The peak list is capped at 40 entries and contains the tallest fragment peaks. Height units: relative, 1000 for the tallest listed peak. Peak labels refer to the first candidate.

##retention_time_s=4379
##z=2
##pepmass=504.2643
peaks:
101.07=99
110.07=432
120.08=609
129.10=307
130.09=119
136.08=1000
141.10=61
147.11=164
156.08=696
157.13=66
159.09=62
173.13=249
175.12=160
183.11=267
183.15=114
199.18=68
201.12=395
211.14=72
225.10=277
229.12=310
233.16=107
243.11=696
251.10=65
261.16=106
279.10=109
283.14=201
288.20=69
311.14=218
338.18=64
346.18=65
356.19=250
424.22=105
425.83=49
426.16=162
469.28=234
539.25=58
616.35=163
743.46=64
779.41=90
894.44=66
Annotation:
110.07,imm H
120.08,imm F
136.08,imm Y
156.08,y1+
201.12,a2+
225.10,y2-H2O+
229.12,b2+
233.16,int(FL-CO)
243.11,y2+
251.10,int(DY-CO)
261.16,int(FL)
279.10,int(DY)
283.14,int(YF-CO)
311.14,int(YF)
338.18,y3-H2O+
356.19,y3+
424.22,int(YFL)
426.16,int(DYF)
469.28,y4+
539.25,b4+
616.35,y5+
779.41,y6+
Candidate: LDYFLLSH (near certain)
Mods: none
Bond coverage: 6 of 7
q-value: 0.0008
Protein's organism: Homo sapiens
Precursor neutral mass: 1006.514 Da
Cleavage: one end was not made by the enzyme
Stretches of unproven order: L1-D2

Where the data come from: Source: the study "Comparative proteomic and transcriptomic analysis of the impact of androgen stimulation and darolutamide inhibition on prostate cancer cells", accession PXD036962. Sample from Homo sapiens. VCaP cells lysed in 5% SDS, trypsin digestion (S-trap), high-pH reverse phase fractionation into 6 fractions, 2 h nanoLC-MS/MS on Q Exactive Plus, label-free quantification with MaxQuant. Sample conditions: strain: VCaP; material: prostate cancer cell line. Proteolysis was carried out with trypsin. Peptides were fragmented with HCD and the spectra were recorded on Q Exactive Plus.